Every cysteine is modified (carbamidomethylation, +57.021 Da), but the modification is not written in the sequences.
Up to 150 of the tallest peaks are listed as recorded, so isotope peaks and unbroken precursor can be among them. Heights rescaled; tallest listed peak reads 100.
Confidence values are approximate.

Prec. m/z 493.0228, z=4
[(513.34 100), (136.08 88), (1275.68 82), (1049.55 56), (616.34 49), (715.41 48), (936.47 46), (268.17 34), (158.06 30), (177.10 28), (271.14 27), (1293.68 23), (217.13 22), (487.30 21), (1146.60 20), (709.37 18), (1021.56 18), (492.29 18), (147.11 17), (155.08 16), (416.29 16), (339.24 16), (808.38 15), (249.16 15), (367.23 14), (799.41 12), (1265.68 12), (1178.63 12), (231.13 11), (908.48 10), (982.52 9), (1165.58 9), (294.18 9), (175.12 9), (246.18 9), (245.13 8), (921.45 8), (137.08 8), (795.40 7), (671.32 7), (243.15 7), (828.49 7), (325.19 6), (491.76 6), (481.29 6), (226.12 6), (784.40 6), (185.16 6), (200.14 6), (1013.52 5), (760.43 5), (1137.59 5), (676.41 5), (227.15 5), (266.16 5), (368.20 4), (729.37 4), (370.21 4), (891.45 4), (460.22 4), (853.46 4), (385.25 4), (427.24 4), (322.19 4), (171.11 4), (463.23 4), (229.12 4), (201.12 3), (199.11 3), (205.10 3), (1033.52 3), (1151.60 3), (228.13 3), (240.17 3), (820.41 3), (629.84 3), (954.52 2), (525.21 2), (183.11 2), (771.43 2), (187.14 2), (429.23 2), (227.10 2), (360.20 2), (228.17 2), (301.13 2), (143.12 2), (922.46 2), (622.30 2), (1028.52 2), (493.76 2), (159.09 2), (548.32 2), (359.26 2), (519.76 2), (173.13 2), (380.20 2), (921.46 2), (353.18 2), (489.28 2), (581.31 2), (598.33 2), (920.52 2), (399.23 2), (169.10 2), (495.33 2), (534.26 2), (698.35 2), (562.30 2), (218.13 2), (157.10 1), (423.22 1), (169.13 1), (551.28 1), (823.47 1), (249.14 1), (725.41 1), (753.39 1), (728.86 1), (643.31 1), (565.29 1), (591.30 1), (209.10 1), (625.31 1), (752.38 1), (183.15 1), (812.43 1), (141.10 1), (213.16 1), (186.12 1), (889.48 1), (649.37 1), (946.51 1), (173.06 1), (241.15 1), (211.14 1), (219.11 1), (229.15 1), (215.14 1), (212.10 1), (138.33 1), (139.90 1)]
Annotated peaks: 147.11 -> y1 +K | 246.18 -> y2 +V | 359.26 -> y3 +L | 416.29 -> y4 +G | 513.34 -> y5 +P | 676.41 -> y6 +Y | 823.47 -> y7 +F | 920.52 -> y8 +P | 266.16 -> b2 +KH | 429.23 -> b3 +Y | 799.41 -> b7 | 936.47 -> b8 +H | 1049.55 -> b9 +L | 1146.60 -> b10 +P | 1293.68 -> b11 +F | 228.17 -> y2-18 | 229.15 -> y2-17 | 249.14 -> b2-17 | 460.22 -> b8-17^2 | 565.29 -> b10-17^2 | 908.48 -> a8 | 1021.56 -> a9 | 1265.68 -> a11 | 143.12 -> internal-GL-28 | 155.08 -> internal-PG | 171.11 -> internal-GL | 183.15 -> internal-LP-28 | 185.16 -> internal-LV-28 | 201.12 -> internal-DL-28 | 209.10 -> internal-AH | 211.14 -> internal-LP | 213.16 -> internal-LV | 217.13 -> internal-PF-28 | 229.12 -> internal-DL | 245.13 -> internal-PF | 268.17 -> internal-PGL | 301.13 -> internal-HY | 322.19 -> internal-LAH | 367.23 -> internal-PGLV | 136.08 -> imm(Y) | 137.08 -> imm(Y) 13C
Call: KHYADLAHLPFYPGLVK
Confidence: 99%
Competing matches: -
Elemental formula: C96H141N23O22 | Theoretical neutral mass: 1968.0622 Da | Precursor mass error: -0.0 ppm | Explained intensity: 47% | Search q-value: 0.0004 | Protein's organism: Nematostella vectensis | Observed mass: 1968.062 Da

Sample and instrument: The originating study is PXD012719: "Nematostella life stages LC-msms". Sample from Nematostella vectensis. enzyme=trypsin. MS instrument: Q Exactive. Charge deconvolution was applied to those fragments whose charge was readable.